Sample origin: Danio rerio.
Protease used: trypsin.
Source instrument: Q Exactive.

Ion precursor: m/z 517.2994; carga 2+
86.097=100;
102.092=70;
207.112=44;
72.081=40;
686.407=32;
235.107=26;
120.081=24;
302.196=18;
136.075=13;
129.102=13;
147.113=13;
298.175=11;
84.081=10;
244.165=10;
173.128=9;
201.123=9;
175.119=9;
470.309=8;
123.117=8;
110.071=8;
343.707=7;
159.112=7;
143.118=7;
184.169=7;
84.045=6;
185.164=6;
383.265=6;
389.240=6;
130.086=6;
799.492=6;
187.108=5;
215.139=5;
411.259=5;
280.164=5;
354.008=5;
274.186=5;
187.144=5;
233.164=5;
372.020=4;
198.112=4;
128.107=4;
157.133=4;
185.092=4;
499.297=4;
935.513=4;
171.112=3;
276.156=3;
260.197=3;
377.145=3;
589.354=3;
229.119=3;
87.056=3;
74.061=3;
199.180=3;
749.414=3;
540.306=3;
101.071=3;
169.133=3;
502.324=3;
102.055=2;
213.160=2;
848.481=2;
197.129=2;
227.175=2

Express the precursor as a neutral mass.
Subtract 1.00728 from the m/z and multiply the result by 2: 1032.584 Da.

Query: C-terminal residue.
Lysine, K.

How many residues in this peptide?
Residue count: 9.

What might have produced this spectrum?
{"SFIPSLIEK": "very high, 99%"}

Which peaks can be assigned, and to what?
84.045  immonium E-H2O
84.081  immonium K-NH3
86.097  immonium L/I
102.055  immonium E
120.081  immonium F
129.102  y_1-H2O
130.086  y_1-NH3
147.113  y_1
173.128  internal SL-CO
185.092  internal PS
199.180  internal LI-CO
201.123  internal SL
207.112  a_2
227.175  internal LI
235.107  b_2
276.156  y_2
280.164  internal IPS-H2O
298.175  internal IPS
343.707  y_6^2+
389.240  y_3
411.259  internal IPSL
502.324  y_4
540.306  internal PSLIE
589.354  y_5
686.407  y_6
799.492  y_7

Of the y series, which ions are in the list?
y1, y2, y3, y4, y5, y6 and y7.

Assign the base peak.
The ion observed at m/z 86.097 is immonium L/I. It represents the immonium ion of leucine or isoleucine.

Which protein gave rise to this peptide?
Ribosome biogenesis protein bop1 (bop1, A0JMQ0), residues 275 to 283.